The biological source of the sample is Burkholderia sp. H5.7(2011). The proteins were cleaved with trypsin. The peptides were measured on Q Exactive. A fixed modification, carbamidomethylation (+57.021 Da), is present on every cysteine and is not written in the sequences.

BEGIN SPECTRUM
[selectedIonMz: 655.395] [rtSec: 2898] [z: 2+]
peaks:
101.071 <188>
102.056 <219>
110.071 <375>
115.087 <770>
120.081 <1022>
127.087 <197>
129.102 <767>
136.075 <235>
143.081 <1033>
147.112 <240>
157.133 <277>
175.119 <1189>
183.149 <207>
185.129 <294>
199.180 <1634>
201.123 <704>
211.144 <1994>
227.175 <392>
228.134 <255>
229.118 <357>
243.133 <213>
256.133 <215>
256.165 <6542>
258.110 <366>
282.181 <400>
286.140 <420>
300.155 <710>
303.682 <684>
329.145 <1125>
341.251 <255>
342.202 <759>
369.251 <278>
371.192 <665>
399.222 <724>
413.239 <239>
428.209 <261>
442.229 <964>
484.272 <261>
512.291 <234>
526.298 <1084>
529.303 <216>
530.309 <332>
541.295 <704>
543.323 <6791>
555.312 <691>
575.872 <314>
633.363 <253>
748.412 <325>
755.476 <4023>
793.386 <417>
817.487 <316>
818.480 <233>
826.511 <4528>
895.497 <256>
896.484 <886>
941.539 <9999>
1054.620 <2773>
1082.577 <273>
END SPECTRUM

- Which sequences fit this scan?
  AALIDAVIPASIR (very strong)

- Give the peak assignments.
  175.119 -> y_1, 543.323 -> y_5, 755.476 -> y_7, 826.511 -> y_8, 941.539 -> y_9, 1054.620 -> y_10, 143.081 -> b_2, 256.165 -> b_3, 369.251 -> b_4, 484.272 -> b_5, 555.312 -> b_6, 526.298 -> y_5-NH3, 115.087 -> a_2, 157.133 -> internal-AL-CO, 183.149 -> internal-IP-CO, 185.129 -> internal-AL, 199.180 -> internal-LI-CO, 201.123 -> internal-SI, 211.144 -> internal-IP, 227.175 -> internal-LI, 229.118 -> internal-ID, 282.181 -> internal-IPA, 286.140 -> internal-DAV, 300.155 -> internal-IDA, 342.202 -> internal-LID, 399.222 -> internal-IDAV, 413.239 -> internal-ALID

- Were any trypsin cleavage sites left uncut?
  No missed cleavages.

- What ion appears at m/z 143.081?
  At m/z 143.081: b_2, corresponding to the first 2 residues (AA), charge 1+.

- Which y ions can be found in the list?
  y1, y5, y7, y8, y9 and y10.

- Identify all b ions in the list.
  b2, b3, b4, b5 and b6.